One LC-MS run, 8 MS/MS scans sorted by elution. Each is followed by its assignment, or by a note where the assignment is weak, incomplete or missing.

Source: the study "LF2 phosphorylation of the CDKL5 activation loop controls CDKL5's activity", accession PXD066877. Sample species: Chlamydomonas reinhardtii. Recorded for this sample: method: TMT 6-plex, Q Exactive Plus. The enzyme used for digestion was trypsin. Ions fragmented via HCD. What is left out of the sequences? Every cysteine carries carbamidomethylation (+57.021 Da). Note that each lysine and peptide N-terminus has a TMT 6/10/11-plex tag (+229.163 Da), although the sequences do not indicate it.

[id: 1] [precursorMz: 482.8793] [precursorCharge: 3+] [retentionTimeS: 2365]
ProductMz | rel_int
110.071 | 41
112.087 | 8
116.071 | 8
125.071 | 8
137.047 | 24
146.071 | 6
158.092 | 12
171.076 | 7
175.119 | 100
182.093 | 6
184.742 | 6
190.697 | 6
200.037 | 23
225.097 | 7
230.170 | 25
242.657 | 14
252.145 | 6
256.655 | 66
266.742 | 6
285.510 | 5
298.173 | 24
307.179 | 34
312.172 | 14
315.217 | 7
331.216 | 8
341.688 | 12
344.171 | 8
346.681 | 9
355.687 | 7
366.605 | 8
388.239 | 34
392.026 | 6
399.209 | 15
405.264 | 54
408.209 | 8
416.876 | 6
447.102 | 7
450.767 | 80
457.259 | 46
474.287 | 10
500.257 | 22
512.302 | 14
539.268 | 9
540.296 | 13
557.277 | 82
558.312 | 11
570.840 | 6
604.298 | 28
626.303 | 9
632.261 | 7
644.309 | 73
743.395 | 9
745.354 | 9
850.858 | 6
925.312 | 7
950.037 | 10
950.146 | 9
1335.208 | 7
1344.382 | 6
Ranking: {"TGS[Phospho]M[Oxidation]TSGTSHR": "98%"}
PTMs: phosphorylation on S3 and oxidation on M4; Backbone bonds with an ion: 9 of 10; From protein: Uncharacterized protein (CHLRE_06g291850v5, A0A2K3DQB9); Residues: 116-126
Peak labels: 175.119 = y1, 557.277 = y5, 644.309 = y6, 457.259 = b3-H3PO4, 110.071 = H immonium, 388.239 = b2, 604.298 = b4-H3PO4, 230.170 = whole tag, 500.257 = y4, 399.209 = y3, 312.172 = y2, 158.092 = y1-NH3, 626.303 = y6-H2O, 539.268 = y5-H2O, 745.354 = y7, 112.087 = R-NH3 immonium, 331.216 = b1, 225.097 = internal SH

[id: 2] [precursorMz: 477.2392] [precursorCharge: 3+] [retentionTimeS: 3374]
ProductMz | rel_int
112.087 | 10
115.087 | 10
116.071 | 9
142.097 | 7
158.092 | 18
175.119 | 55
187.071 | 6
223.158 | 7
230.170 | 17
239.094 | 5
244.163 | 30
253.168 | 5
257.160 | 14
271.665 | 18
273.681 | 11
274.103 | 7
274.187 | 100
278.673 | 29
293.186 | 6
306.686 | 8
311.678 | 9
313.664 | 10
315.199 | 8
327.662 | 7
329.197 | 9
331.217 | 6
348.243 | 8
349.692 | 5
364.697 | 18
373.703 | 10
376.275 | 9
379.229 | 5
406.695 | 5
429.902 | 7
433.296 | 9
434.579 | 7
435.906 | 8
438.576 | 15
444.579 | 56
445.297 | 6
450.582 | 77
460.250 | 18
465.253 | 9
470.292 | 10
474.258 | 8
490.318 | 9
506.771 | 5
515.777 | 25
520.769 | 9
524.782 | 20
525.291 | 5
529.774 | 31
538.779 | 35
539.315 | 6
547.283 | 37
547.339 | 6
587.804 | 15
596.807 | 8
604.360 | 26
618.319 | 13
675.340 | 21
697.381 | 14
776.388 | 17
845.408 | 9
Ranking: {"TRS[Phospho]TGASGEVR": "99%"}
PTMs: phosphorylation on S3; Backbone bonds with an ion: 9 of 10; From protein: Uncharacterized protein (CHLRE_03g143827v5, A0A2K3DV21); Residues: 1638-1648
Peak labels: 274.187 = y2, 444.579 = precursor-H3PO4³⁺, 175.119 = y1, 547.283 = y5, 529.774 = b9-H3PO4²⁺, 244.163 = b2²⁺, 278.673 = b3-H3PO4²⁺, 675.340 = y7, 158.092 = y1-NH3, 460.250 = y4, 776.388 = y8, 230.170 = whole tag, 257.160 = y2-NH3, 618.319 = y6, 470.292 = b2-NH3, 112.087 = R-NH3 immonium, 465.253 = b8-H3PO4²⁺, 329.197 = b4-H3PO4²⁺, 845.408 = y9-H3PO4, 327.662 = b3²⁺, 274.103 = internal SGE, 331.217 = b1, 187.071 = internal GE, 406.695 = b5²⁺

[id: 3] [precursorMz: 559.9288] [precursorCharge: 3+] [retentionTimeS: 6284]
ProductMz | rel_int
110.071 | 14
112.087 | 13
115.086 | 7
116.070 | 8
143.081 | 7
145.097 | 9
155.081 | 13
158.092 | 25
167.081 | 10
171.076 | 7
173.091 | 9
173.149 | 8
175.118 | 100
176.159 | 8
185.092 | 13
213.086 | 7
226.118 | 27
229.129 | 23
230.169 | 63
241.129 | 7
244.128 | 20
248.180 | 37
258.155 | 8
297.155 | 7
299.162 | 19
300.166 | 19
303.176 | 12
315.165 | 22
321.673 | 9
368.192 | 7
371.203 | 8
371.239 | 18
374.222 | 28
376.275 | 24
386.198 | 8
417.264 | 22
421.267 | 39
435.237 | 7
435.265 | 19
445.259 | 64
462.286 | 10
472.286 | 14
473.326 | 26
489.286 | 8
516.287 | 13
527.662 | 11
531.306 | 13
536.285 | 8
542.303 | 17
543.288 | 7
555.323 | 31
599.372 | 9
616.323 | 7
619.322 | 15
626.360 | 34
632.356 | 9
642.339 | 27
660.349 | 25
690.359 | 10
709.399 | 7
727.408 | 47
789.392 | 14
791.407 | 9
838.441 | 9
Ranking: {"SGANTETAT[Phospho]TLM[Oxidation]R": "90%", "SGANTETATT[Phospho]LM[Oxidation]R": "5%"}
PTMs: phosphorylation on T9 and oxidation on M12; Backbone bonds with an ion: 7 of 12; From protein: Uncharacterized protein (CHLRE_11g468850v5, A0A2K3D882); Residues: 102-114
Peak labels (best match): 175.118 = y1, 445.259 = b3, 230.169 = whole tag, 374.222 = b2, 642.339 = b5-H2O, 158.092 = y1-NH3, 660.349 = b5, 417.264 = a3, 371.239 = y3-CH4SO, 619.322 = y5-H3PO4, 789.392 = b6, 472.286 = y4-CH4SO, 112.087 = R-NH3 immonium, 690.359 = y6-H3PO4, 632.356 = a5, 791.407 = y7-H3PO4, 536.285 = y4, 258.155 = y2-CH4SO, 435.237 = y3

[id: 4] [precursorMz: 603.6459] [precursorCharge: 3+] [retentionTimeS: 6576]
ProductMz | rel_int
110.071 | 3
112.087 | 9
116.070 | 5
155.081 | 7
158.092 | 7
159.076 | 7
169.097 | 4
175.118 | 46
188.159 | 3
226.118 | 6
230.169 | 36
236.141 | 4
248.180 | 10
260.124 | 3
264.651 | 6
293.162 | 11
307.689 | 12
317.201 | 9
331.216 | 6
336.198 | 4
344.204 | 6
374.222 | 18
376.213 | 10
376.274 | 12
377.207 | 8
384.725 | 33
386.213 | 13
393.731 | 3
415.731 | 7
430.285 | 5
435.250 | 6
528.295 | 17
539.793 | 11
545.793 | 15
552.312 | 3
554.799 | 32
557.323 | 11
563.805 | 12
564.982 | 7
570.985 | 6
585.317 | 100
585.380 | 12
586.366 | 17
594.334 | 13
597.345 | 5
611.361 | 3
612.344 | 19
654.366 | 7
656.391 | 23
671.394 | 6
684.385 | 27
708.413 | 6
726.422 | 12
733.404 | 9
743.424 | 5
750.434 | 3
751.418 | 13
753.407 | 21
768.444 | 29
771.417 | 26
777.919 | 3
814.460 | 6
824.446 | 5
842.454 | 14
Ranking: {"SGPGGVSATPGS[Phospho]TIRR": "65%", "SGPGGVSATPGST[Phospho]IRR": "35%"}
From protein: Flagellar associated protein (CHLRE_03g144887v5, A0A2K3DV63); Residues: 830-845
Peak labels (best match): 585.317 = b5, 175.118 = y1, 230.169 = whole tag, 384.725 = y7-H3PO4²⁺, 768.444 = y7-H3PO4, 684.385 = b6, 771.417 = b7, 656.391 = a6, 753.407 = b7-H2O, 374.222 = b2, 528.295 = b4, 842.454 = b8, 307.689 = y5-H3PO4²⁺, 557.323 = a5, 112.087 = R-NH3 immonium, 317.201 = b1, 159.076 = internal SA, 158.092 = y1-NH3, 155.081 = internal GP, 570.985 = precursor-H3PO4³⁺, 331.216 = y2, 814.460 = a8, 435.250 = y8-H3PO4²⁺, 671.394 = y6-H3PO4, 743.424 = a7, 824.446 = b8-H2O, 336.198 = y6-H3PO4²⁺, 260.124 = internal SAT

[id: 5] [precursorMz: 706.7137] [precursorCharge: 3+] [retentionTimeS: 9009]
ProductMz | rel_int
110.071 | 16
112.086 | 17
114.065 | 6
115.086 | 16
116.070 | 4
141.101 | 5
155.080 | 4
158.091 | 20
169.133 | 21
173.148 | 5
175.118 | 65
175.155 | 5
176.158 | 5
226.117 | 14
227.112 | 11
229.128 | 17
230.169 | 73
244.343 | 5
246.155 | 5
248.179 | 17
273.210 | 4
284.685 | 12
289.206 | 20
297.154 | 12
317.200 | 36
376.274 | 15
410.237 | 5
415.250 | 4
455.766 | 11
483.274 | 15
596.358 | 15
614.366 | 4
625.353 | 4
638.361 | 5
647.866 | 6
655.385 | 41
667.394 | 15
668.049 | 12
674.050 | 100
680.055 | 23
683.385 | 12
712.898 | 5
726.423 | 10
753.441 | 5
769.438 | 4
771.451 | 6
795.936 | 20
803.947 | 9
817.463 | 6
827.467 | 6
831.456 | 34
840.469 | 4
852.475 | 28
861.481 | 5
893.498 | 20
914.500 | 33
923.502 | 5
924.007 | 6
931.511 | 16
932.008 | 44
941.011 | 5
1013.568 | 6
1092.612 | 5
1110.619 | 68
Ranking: {"SPS[Phospho]LASRPVSTAPAGALAR": "95%"}
PTMs: phosphorylation on S3; Backbone bonds with an ion: 11 of 18; From protein: Uncharacterized protein (CHLRE_11g475600v5, A0A2K3D8B9); Residues: 2169-2187
Peak labels: 674.050 = precursor-H3PO4³⁺, 230.169 = whole tag, 1110.619 = y12, 175.118 = y1, 655.385 = y7, 317.200 = b1, 831.456 = b16-H3PO4²⁺, 914.500 = y10, 852.475 = y18-H3PO4²⁺, 289.206 = a1, 158.091 = y1-NH3, 795.936 = b15-H3PO4²⁺, 112.086 = R-NH3 immonium, 229.128 = y2-NH3, 483.274 = b3-H3PO4, 596.358 = b4-H3PO4, 667.394 = b5-H3PO4, 226.117 = internal PAG, 683.385 = b12-H3PO4²⁺, 297.154 = internal APAG, 455.766 = b7-H3PO4²⁺, 726.423 = y8, 803.947 = y17-H3PO4²⁺, 1013.568 = y11, 827.467 = y9, 647.866 = b11-H3PO4²⁺, 638.361 = y7-NH3, 246.155 = y2, 712.898 = y15²⁺, 1092.612 = y12-H2O, 410.237 = internal PAGAL, 769.438 = y16²⁺, 625.353 = y13-NH3²⁺

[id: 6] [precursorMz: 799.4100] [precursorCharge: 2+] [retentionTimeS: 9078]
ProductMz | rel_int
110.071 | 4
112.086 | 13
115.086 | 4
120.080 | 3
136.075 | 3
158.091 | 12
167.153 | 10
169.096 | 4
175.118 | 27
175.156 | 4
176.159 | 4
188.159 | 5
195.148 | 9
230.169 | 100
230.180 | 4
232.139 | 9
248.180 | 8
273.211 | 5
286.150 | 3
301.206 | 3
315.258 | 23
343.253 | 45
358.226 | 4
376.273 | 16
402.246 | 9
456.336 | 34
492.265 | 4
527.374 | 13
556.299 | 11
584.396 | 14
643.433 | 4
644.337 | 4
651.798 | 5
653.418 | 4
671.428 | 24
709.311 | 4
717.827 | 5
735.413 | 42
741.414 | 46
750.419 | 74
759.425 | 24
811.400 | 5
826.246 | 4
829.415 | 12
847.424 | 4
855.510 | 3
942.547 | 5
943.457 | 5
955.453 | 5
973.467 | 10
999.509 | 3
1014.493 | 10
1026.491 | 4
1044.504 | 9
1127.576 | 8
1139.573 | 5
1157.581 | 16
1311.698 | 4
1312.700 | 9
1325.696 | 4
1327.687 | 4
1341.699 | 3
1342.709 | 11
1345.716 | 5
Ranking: {"LLAGSPSSSS[Phospho]VAGR": "60%", "LLAGSPSSS[Phospho]SVAGR": "30%", "LLAGSPSS[Phospho]SSVAGR": "5%"}
Peak labels (best match): 230.169 = whole tag, 750.419 = precursor-H3PO4²⁺, 343.253 = b1, 456.336 = b2, 175.118 = y1, 671.428 = b5, 315.258 = a1, 1157.581 = y13-H3PO4, 584.396 = b4, 112.086 = R-NH3 immonium, 527.374 = b3, 158.091 = y1-NH3, 829.415 = y9-H3PO4, 973.467 = y11-H3PO4, 402.246 = y4, 232.139 = y2, 1044.504 = y12-H3PO4, 942.547 = b8, 643.433 = a5, 653.418 = b5-H2O, 286.150 = y3-NH3, 855.510 = b7

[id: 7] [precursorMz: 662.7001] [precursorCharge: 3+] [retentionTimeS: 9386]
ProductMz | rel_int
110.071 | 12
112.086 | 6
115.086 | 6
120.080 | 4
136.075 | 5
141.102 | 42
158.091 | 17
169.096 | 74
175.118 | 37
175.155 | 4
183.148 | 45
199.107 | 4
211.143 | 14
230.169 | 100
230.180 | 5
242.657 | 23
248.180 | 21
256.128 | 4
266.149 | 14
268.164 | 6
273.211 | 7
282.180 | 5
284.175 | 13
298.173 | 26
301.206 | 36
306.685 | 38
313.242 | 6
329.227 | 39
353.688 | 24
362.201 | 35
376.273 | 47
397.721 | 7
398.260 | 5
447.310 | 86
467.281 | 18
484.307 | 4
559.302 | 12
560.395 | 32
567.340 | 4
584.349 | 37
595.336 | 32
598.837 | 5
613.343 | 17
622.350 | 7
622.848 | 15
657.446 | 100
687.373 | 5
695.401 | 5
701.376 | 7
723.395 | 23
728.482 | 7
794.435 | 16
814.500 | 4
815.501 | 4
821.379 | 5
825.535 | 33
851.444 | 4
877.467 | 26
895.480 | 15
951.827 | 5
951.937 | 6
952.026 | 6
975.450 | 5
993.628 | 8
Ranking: {"APS[Phospho]QQATPAPAPLAK": "99%"}
PTMs: phosphorylation on S3; Backbone bonds with an ion: 10 of 14; From protein: Importin subunit alpha (CHLRE_02g094350v5, A0A2K3E1G3); Residues: 119-133
Peak labels: 230.169 = whole tag, 657.446 = y4, 447.310 = y2, 376.273 = y1, 329.227 = y4²⁺, 301.206 = b1, 825.535 = y6, 560.395 = y3, 595.336 = b4-H3PO4, 723.395 = b5-H3PO4, 467.281 = b3-H3PO4, 794.435 = b6-H3PO4, 895.480 = b7-H3PO4, 266.149 = internal PAP, 993.628 = y8, 728.482 = y5, 273.211 = a1, 282.180 = internal APL, 821.379 = b5, 398.260 = b2, 975.450 = b7-H2O

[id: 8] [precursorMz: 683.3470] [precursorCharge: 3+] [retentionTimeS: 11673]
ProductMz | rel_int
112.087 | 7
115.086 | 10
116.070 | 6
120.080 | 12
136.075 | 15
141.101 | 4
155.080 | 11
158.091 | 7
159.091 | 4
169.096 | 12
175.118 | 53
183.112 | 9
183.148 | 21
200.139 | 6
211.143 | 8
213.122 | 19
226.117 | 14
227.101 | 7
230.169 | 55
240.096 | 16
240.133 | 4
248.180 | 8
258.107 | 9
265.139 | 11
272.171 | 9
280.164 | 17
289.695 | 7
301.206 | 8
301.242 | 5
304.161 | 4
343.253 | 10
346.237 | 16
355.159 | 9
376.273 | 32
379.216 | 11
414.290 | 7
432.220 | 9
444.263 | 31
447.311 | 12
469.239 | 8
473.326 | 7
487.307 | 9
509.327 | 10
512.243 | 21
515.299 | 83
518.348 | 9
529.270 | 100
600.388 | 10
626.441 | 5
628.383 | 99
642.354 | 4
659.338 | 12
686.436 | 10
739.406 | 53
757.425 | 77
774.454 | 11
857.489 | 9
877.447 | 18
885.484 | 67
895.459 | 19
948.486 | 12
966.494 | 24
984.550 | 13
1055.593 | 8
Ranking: {"VDALEQVASS[Phospho]PLPGAER": "85%", "VDALEQVAS[Phospho]SPLPGAER": "10%"}
PTMs: phosphorylation on S10; Backbone bonds with an ion: 13 of 16
Peak labels (best match): 529.270 = y5, 628.383 = b4, 515.299 = b3, 757.425 = b5, 885.484 = b6, 230.169 = whole tag, 175.118 = y1, 739.406 = y7, 444.263 = b2, 966.494 = y10-H3PO4, 512.243 = y5-NH3, 183.148 = internal PL-CO, 895.459 = y9-H3PO4, 240.096 = internal EQ-H2O, 226.117 = internal PGA, 984.550 = b7, 155.080 = internal PG, 265.139 = y5²⁺, 600.388 = a4, 258.107 = internal EQ, 487.307 = a3, 432.220 = y4, 355.159 = internal PGAE, 857.489 = a6, 1055.593 = b8, 211.143 = internal PL, 112.087 = R-NH3 immonium, 158.091 = y1-NH3, 301.242 = a1, 642.354 = y6, 304.161 = y2